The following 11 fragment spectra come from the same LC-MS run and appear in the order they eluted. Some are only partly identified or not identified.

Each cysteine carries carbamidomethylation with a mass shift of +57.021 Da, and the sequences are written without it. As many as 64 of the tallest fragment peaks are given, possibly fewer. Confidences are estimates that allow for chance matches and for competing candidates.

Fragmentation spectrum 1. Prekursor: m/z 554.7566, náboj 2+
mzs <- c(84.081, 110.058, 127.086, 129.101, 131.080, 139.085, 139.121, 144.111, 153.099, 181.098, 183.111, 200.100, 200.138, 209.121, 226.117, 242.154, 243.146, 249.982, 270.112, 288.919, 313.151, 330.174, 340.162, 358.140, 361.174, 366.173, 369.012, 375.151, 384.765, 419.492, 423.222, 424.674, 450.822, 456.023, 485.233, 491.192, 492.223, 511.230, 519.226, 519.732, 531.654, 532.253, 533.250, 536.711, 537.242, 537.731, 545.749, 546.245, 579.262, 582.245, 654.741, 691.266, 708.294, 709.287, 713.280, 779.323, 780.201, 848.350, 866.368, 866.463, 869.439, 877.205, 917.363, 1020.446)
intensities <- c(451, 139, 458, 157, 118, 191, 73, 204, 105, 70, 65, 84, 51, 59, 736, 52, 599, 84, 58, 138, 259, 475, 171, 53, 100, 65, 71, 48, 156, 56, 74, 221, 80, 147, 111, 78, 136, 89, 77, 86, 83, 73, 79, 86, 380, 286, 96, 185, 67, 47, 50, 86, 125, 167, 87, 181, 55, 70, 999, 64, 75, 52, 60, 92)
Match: AK(carb)SAESMGER (leaning, 65%); or (carb)-AKSAESMGER (doubtful, 20%)
Too few site-determining ions to place the modification firmly.
Precursor neutral mass: 1107.499 Da
Fragment assignments (first sequence):
* 226.117 = b2-17
* 243.146 = b2
* 313.151 = b3-17
* 330.174 = b3
* 375.151 = int SAES
* 424.674 = y8-18^2
* 492.223 = y4
* 545.749 = p-18^2
* 546.245 = p-17^2
* 579.262 = y5
* 691.266 = y6-17
* 708.294 = y6
* 779.323 = y7
* 848.350 = y8-18
* 866.368 = y8
* 917.363 = b9-17
* 1020.446 = y9-17

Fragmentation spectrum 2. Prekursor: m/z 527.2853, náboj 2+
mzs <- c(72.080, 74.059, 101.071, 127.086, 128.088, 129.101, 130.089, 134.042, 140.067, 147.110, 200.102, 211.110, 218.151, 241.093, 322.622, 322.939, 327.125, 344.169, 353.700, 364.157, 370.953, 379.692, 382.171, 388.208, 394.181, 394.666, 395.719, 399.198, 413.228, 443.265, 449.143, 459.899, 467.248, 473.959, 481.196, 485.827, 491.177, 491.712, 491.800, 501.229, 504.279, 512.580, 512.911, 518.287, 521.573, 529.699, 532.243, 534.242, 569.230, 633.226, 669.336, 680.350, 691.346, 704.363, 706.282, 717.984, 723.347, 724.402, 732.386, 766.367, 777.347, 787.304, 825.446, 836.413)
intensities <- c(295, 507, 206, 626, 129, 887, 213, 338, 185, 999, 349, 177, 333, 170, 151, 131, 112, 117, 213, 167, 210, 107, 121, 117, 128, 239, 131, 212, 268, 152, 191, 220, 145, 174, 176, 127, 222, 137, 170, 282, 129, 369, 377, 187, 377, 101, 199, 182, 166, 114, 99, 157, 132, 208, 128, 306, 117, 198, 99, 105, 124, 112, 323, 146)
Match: (fo)-TVTQHQLAK (fairly confident, 85%)
Calculated monoisotopic mass: 1052.5615 Da
Precursor mass error: -5.1 ppm
Share of listed intensity explained: 35%
Bond coverage: 5 of 8
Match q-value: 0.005
Precursor neutral mass: 1052.556 Da
Fragment assignments:
* 72.080 = imm. V
* 74.059 = imm. T
* 101.071 = imm. Q
* 129.101 = y1-18
* 130.089 = y1-17
* 147.110 = y1
* 211.110 = b2-18
* 218.151 = y2
* 394.181 = int QHQ
* 413.228 = y7^2
* 518.287 = p-18^2
* 723.347 = b6
* 724.402 = y6
* 825.446 = y7
* 836.413 = b7

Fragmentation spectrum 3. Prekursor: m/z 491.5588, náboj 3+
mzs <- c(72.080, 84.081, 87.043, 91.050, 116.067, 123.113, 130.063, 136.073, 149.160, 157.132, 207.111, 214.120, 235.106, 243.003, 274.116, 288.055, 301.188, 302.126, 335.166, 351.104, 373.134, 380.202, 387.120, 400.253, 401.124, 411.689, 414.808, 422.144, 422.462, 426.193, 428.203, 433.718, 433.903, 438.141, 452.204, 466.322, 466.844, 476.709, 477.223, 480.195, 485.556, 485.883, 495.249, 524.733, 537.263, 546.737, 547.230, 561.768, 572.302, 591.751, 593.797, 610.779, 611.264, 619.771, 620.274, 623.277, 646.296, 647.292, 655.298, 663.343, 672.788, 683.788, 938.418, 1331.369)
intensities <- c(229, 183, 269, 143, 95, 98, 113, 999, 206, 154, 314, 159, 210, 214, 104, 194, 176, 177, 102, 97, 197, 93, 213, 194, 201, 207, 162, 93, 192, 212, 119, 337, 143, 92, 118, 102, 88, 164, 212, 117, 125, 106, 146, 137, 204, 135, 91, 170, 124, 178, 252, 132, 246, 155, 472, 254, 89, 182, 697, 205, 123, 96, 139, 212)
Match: not identified
Precursor neutral mass: 1471.655 Da

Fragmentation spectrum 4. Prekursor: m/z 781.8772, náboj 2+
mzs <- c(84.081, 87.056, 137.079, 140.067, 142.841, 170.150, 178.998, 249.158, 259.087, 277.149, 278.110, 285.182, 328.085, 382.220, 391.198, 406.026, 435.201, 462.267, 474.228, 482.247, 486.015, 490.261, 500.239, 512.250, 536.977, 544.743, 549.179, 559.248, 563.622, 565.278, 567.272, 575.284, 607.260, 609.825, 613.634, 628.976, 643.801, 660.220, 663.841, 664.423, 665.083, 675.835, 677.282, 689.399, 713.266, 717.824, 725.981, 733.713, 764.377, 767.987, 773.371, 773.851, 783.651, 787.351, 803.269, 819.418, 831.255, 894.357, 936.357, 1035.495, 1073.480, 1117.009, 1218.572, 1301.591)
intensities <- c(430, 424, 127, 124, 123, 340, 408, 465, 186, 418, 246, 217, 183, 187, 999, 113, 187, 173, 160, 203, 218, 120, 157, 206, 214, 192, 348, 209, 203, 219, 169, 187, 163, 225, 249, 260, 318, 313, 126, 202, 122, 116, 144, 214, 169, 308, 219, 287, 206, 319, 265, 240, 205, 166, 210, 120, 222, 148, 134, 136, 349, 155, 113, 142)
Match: LYNVPEPVEHTDK, carrying a sodium ion in place of a proton (+21.982 Da) at an undetermined site (doubtful, 35%)
Precursor neutral mass: 1561.740 Da
Fragment assignments:
* 84.081 = imm. K-17
* 87.056 = imm. N
* 249.158 = a2
* 277.149 = b2
* 391.198 = b3
* 462.267 = a4
* 490.261 = b4
* 500.239 = y4
* 643.801 = y11^2
* 773.371 = p-17^2
* 1073.480 = y9
* 1301.591 = b11

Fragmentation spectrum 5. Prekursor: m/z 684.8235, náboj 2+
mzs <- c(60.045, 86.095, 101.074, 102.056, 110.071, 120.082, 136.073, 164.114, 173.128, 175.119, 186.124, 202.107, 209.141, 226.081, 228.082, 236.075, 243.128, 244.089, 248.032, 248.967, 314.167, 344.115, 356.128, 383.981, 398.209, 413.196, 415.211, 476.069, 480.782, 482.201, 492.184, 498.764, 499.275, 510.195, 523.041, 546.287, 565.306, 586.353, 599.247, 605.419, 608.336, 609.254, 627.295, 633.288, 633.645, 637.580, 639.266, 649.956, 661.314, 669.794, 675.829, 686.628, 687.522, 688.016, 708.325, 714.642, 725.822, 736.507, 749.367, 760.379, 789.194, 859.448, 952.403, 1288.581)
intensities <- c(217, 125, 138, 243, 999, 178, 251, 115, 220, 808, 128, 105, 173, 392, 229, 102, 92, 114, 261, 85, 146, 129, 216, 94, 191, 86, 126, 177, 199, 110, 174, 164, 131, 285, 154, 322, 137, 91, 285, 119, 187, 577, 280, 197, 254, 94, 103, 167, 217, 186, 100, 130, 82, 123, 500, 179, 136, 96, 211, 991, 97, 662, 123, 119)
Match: (fo)-GGTEHVVDELER (leaning, 75%); or GGT(fo)EHVVDELER (doubtful, 10%)
Too few site-determining ions to place the modification firmly.
Precursor neutral mass: 1367.632 Da
Fragment assignments (first sequence):
* 86.095 = imm. L/I
* 102.056 = imm. E
* 110.071 = imm. H
* 175.119 = y1
* 226.081 = b3-18
* 244.089 = b3
* 482.201 = a5
* 492.184 = b5-18
* 498.764 = y8^2
* 510.195 = b5
* 546.287 = y4
* 609.254 = b6
* 661.314 = y5
* 675.829 = p-18^2
* 708.325 = b7
* 760.379 = y6
* 859.448 = y7
* 952.403 = b9

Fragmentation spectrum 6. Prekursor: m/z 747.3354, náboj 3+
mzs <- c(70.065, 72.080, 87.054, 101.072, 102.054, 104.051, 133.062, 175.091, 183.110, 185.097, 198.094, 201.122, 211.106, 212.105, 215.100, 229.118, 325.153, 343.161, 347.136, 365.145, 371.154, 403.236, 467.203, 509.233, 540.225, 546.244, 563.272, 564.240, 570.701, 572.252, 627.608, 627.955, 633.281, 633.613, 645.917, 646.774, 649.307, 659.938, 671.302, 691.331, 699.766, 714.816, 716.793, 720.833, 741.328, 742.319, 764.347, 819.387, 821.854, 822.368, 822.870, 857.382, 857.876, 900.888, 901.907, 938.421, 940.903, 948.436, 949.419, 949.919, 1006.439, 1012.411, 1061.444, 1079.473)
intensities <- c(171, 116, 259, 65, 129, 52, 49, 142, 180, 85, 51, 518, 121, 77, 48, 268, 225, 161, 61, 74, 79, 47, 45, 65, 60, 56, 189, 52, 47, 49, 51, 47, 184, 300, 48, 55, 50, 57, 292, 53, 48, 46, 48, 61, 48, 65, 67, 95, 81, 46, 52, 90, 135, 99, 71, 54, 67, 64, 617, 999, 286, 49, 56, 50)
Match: none found
Precursor neutral mass: 2238.984 Da

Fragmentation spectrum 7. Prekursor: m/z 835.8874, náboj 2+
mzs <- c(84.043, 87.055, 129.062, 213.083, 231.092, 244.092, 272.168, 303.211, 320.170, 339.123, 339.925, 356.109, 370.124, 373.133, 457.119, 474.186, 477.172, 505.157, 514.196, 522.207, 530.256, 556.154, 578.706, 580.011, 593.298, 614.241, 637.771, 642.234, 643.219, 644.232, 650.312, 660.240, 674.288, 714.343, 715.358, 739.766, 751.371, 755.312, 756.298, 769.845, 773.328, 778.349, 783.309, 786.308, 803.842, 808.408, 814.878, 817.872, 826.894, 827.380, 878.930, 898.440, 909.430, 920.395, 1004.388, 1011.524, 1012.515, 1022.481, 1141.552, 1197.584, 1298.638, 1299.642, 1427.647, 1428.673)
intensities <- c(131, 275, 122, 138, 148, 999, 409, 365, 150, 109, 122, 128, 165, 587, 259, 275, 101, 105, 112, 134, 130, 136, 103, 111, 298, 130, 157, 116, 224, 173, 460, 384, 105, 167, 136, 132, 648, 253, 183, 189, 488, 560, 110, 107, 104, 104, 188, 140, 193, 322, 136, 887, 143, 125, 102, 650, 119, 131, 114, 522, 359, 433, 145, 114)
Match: NEETGEIFTGGTYRP (confident, 99%)
Calculated monoisotopic mass: 1669.7584 Da
Precursor mass error: +1.1 ppm
Share of listed intensity explained: 64%
Bond coverage: 9 of 14
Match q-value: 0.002
Precursor neutral mass: 1669.760 Da
Fragment assignments:
* 84.043 = imm. E-18
* 87.055 = a1
* 244.092 = b2
* 272.168 = y2
* 320.170 = int YR
* 356.109 = b3-17
* 373.133 = b3
* 474.186 = b4
* 593.298 = y5
* 642.234 = b6-18
* 643.219 = b6-17
* 660.240 = b6
* 714.343 = y13^2
* 751.371 = y7
* 755.312 = b7-18
* 756.298 = b7-17
* 769.845 = b14-17^2
* 773.328 = b7
* 778.349 = b14^2
* 827.380 = p-17^2
* 898.440 = y8
* 920.395 = b8
* 1011.524 = y9
* 1197.584 = y11
* 1298.638 = y12
* 1299.642 = y12 iso1

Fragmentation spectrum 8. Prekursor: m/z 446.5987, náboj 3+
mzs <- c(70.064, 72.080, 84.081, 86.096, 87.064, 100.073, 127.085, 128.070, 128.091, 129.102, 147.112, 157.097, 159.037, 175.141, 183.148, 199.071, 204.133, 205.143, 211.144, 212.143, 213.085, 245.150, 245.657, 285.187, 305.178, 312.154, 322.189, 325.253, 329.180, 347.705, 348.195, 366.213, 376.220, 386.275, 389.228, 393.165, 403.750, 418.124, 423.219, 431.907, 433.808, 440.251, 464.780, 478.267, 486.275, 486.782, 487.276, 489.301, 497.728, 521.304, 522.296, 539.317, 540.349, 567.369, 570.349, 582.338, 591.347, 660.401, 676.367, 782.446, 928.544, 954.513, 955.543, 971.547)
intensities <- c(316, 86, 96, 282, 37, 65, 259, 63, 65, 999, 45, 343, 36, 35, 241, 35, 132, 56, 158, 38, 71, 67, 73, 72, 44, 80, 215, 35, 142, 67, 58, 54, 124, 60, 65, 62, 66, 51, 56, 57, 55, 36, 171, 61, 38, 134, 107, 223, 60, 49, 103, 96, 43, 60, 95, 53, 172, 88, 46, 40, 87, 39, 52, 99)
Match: GVPIPDVK(carb)LATGK (fairly confident, 90%)
Calculated monoisotopic mass: 1336.7715 Da
Precursor mass error: +2.1 ppm
Share of listed intensity explained: 59%
Bond coverage: 8 of 12
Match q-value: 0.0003
Precursor neutral mass: 1336.774 Da
Fragment assignments:
* 70.064 = imm. P
* 72.080 = imm. V
* 84.081 = imm. K-17
* 86.096 = imm. L/I
* 129.102 = a2
* 147.112 = y1
* 157.097 = b2
* 183.148 = int PI-28
* 204.133 = y2
* 211.144 = int PI
* 213.085 = int PD
* 245.150 = y5^2
* 305.178 = y3
* 312.154 = int PDV
* 322.189 = y6-17^2
* 376.220 = y4
* 423.219 = int PIPD
* 486.275 = y9^2
* 489.301 = y5
* 582.338 = y11-18^2
* 591.347 = y11^2
* 660.401 = y6
* 954.513 = y9-17
* 971.547 = y9

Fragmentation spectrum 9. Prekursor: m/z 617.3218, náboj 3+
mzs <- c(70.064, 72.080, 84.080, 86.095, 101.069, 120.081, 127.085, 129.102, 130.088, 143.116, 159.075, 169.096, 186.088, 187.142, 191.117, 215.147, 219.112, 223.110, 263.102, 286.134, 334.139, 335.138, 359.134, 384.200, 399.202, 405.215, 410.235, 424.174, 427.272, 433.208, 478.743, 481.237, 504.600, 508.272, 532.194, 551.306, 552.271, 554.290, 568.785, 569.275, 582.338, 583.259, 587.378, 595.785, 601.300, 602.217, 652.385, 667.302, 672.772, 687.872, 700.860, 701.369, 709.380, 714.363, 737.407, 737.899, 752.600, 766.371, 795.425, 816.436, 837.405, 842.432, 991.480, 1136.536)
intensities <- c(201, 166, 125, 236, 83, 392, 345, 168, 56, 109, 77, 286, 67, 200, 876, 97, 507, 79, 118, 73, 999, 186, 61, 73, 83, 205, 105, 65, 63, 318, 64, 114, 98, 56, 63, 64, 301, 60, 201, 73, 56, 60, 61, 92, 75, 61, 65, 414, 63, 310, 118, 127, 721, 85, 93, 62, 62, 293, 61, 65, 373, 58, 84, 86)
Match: AFDVPAIQK(carb)AVDAGNYK (fairly confident, 90%)
Calculated monoisotopic mass: 1848.9370 Da
Precursor mass error: +3.5 ppm
Share of listed intensity explained: 68%
Bond coverage: 11 of 16
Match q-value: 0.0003
Precursor neutral mass: 1848.944 Da
Fragment assignments:
* 70.064 = imm. P
* 72.080 = imm. V
* 84.080 = imm. K-17
* 86.095 = imm. L/I
* 101.069 = imm. Q
* 120.081 = imm. F
* 129.102 = y1-18
* 130.088 = y1-17
* 169.096 = int PA
* 191.117 = a2
* 219.112 = b2
* 263.102 = int FD
* 334.139 = b3
* 405.215 = a4
* 433.208 = b4
* 481.237 = y4
* 552.271 = y5
* 568.785 = y10^2
* 601.300 = b6
* 667.302 = y6
* 700.860 = y13-17^2
* 709.380 = y13^2
* 766.371 = y7
* 816.436 = y15^2
* 837.405 = y8
* 842.432 = b8
* 991.480 = y9-17

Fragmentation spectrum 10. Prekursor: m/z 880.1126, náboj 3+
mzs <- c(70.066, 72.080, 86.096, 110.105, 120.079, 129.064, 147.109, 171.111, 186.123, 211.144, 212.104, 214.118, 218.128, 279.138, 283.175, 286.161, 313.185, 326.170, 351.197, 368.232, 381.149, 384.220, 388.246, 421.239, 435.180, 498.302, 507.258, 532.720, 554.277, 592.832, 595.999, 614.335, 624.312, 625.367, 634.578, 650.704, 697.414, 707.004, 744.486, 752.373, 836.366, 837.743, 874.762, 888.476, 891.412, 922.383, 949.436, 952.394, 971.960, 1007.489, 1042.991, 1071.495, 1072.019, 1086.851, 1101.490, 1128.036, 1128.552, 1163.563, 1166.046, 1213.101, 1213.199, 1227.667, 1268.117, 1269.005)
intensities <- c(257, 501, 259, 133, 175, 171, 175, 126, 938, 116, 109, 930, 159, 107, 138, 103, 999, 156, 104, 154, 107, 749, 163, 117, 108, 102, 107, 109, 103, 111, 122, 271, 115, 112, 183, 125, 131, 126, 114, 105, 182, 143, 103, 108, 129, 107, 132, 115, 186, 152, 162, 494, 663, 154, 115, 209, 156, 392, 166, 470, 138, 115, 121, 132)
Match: NVVALGAACAVTDFPIENLDSALQK plus a sodium ion in place of a proton (+21.982 Da), site not determined (tentative, 40%)
Precursor neutral mass: 2637.316 Da
Fragment assignments:
* 70.066 = imm. P
* 72.080 = imm. V
* 86.096 = imm. L/I
* 120.079 = imm. F
* 129.064 = int GA
* 171.111 = int VA
* 186.123 = a2
* 211.144 = int PI
* 214.118 = b2
* 313.185 = b3
* 384.220 = b4
* 614.335 = y11^2
* 625.367 = b7
* 888.476 = y8
* 971.960 = y17^2
* 1007.489 = y18^2
* 1042.991 = y19^2
* 1071.495 = y20^2
* 1128.036 = y21^2
* 1163.563 = y22^2
* 1213.101 = y23^2
* 1227.667 = y11

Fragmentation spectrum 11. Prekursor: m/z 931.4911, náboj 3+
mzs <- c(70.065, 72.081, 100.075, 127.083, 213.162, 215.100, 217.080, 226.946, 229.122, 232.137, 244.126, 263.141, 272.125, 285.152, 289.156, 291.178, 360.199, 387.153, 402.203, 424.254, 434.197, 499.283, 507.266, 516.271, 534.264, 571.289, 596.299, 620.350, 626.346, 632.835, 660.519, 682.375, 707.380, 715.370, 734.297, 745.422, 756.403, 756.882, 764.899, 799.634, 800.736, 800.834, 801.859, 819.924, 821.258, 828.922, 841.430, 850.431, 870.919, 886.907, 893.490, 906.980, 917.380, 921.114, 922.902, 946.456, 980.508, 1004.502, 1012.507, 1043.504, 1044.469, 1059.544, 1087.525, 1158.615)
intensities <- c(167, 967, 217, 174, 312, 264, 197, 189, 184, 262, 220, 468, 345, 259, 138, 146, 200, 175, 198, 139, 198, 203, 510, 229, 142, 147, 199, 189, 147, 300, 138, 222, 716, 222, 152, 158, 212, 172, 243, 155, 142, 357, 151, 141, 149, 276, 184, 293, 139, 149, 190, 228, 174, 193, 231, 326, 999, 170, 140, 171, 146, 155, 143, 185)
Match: VLDK(carb)FDQGIVDGVVNGISSVSLFAGGR (leaning, 65%); or (carb)-VLDKFDQGIVDGVVNGISSVSLFAGGR (doubtful, 10%)
Too few site-determining ions to place the modification firmly.
Precursor neutral mass: 2791.451 Da
Fragment assignments (first sequence):
* 72.081 = imm. V
* 213.162 = b2
* 215.100 = int VD
* 232.137 = y2
* 272.125 = int VDG
* 289.156 = y3
* 360.199 = y4
* 499.283 = b4
* 507.266 = y5
* 571.289 = b10-17^2
* 620.350 = y6
* 632.835 = y13^2
* 682.375 = y14^2
* 707.380 = y7
* 715.370 = b13^2
* 756.403 = b14-17^2
* 764.899 = b14^2
* 841.430 = b16-18^2
* 850.431 = b16^2
* 893.490 = y9
* 906.980 = b17^2
* 946.456 = b8
* 980.508 = y10
* 1059.544 = b9
* 1158.615 = b10

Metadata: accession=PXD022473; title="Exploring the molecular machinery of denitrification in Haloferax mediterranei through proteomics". The material is from Haloferax mediterranei ATCC 33500. Sample conditions: strain: R-4 (ATCC 33500); material: membrane fraction (detergent micelles); genotype: wild type; treatment: anaerobic with 50 mM nitrate (denitrifying); time: 6 days anaerobic incubation; medium: 20% salt water with 0.5% yeast extract; extract: Triton X-100 solubilised membrane proteins; method: reversed-phase peptide LC, positive ESI QTOF, Auto MS/MS. Enzyme used for proteolysis: trypsin. The spectra were recorded with CID fragmentation.